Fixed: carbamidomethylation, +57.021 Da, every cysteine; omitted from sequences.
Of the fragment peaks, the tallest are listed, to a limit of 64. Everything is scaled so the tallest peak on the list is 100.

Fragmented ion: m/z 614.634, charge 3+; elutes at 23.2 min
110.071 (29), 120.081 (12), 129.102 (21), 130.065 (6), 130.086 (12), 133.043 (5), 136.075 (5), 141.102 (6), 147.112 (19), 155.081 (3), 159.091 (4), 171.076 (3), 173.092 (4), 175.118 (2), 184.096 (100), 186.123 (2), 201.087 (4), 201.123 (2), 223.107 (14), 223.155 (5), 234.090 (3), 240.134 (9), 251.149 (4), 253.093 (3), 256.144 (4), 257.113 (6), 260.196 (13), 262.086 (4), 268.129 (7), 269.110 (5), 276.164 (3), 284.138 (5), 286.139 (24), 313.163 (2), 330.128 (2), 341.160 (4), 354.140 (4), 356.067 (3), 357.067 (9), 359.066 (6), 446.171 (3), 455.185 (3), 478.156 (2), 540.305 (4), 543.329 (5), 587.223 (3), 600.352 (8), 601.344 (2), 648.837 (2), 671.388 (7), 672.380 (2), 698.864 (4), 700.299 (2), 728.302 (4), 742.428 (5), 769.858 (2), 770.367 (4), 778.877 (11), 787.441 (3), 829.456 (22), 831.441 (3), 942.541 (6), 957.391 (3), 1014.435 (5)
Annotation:
m/z 147.112: y1
m/z 260.196: y2
m/z 543.329: y4
m/z 600.352: y5
m/z 671.388: y6
m/z 742.428: y7
m/z 829.456: y8
m/z 942.541: y9
m/z 540.305: y10^2+
m/z 698.864: y13^2+
m/z 778.877: y14^2+
m/z 286.139: b2
m/z 446.171: b3
m/z 129.102: y1-H2O
m/z 130.086: y1-NH3
m/z 770.367: y14-NH3^2+
m/z 268.129: b2-H2O
m/z 269.110: b2-NH3
m/z 341.160: int(GPW)
m/z 354.140: int(TDH)
m/z 110.071: immonium H
m/z 133.043: immonium C(cam)
m/z 159.091: immonium W
Ranking:
1. GK[Succinyl]CTTDHISAAGPWLK [0.99]
PTMs: succinylation on K2; Theoretical neutral mass: 1840.8778 Da; Matched intensity: 46%; Cleavages seen: 11 of 15; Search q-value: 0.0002; Protein match: Aconitate hydratase, mitochondrial (Aco2, Q99KI0); Species: Mus musculus; Residues whose order the peaks leave open: G1-K2, T4-D6, P13-W14

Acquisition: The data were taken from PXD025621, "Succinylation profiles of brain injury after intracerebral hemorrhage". Organism(s): Mus musculus. The sample: strain: C57BL/6; material: brain tissue; treatment: sham (saline injection); time: 3 days after surgery; extract: succinyllysine-enriched peptides. Digestion enzyme: trypsin. Mass spectrometer: Q Exactive HF. Fragmentation method: HCD.